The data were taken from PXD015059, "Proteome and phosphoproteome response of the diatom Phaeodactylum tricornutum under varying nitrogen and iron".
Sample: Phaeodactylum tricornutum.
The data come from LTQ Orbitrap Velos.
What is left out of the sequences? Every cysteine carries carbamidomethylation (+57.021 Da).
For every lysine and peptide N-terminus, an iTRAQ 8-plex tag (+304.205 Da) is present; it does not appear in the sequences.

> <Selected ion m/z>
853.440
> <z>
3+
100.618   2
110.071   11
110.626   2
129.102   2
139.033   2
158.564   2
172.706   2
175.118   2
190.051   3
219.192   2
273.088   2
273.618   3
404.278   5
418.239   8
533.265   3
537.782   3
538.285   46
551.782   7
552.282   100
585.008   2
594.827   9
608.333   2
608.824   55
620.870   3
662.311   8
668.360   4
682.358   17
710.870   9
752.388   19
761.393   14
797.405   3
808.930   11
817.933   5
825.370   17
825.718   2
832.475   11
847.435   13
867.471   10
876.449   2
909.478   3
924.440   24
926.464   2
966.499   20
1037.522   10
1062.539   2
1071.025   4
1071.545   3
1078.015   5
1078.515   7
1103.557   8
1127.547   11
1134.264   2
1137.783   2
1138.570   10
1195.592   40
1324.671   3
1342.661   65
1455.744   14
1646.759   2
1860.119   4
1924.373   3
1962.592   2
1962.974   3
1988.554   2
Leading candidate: VSSTETGHIFGTIVYEDAATR
How sure: firm
Molecular formula: C105[13C]7H176N29[15N]O38 | Calculated mass: 2557.2967 Da | Matched intensity: 77% | Neutral mass: 2557.298 Da
Ions assigned: 552.282: b(8)^2+; 1342.661: y(12); 608.824: b(9)^2+; 1195.592: y(11); 924.440: y(8); 966.499: b(7); 752.388: b(12)-18^2+; 682.358: b(10)^2+; 825.370: y(7); 1455.744: y(13); 761.393: b(12)^2+; 847.435: p-18^3+; 808.930: b(13)-18^2+; 110.071: imm H; 1037.522: y(9); 867.471: b(14)^2+; 1138.570: y(10); 710.870: b(11)^2+; 662.311: y(6); 1103.557: b(8); 418.239: y(4); 1078.515: y(20)^2+ isotope; 817.933: b(13)^2+; 404.278: b(1); 1078.015: y(20)^2+; 1071.025: b(17)^2+; 909.478: b(6); 533.265: y(5); 175.118: y(1)